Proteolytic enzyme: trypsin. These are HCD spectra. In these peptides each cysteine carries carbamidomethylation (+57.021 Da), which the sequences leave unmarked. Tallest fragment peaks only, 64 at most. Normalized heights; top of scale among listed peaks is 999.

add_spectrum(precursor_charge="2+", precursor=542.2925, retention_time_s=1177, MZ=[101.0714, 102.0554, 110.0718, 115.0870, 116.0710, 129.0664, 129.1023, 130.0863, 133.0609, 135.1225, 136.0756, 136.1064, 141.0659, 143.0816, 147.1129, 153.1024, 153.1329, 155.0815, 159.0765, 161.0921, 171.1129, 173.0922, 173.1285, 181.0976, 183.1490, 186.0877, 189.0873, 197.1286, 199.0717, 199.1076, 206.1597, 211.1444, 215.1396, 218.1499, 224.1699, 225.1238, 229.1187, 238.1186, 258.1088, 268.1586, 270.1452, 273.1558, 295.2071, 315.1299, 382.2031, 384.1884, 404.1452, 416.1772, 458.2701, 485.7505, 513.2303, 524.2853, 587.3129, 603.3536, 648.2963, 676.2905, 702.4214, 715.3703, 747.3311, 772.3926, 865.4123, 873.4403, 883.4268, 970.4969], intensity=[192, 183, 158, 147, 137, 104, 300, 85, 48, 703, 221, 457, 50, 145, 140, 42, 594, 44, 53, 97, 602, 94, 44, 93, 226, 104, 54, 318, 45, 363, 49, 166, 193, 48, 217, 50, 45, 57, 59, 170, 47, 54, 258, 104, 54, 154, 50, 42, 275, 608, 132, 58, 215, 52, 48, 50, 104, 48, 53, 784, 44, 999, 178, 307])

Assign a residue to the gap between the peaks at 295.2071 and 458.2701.
Delta = 163.0630; match: tyrosine (Y) (residue mass 163.0633).

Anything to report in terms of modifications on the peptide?
Yes, it carries a heavy SILAC label on K10.

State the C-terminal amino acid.
Residue: lysine (K).

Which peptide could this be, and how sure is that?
{"IPTGQEYAAK[Label:13C(6)]": "near certain, 99%"}

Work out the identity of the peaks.
153.1329  y1
224.1699  y2
295.2071  y3
458.2701  y4
587.3129  y5
715.3703  y6
772.3926  y7
873.4403  y8
970.4969  y9
485.7505  y9++
211.1444  b2
135.1225  y1-H2O
136.1064  y1-NH3
206.1597  y2-H2O
183.1490  a2
115.0870  internal AA-CO
141.0659  internal TG-H2O
143.0816  internal AA
159.0765  internal TG
171.1129  internal PT-CO
181.0976  internal PT-H2O
186.0877  internal GQ
199.1076  internal PT
258.1088  internal QE
315.1299  internal GQE
384.1884  internal PTGQ
416.1772  internal TGQE
513.2303  internal PTGQE
676.2905  internal PTGQEY
101.0714  imm. Q
102.0554  imm. E
136.0756  imm. Y

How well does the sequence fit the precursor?
m/z (calc) = 542.2925; error = +0.1 ppm.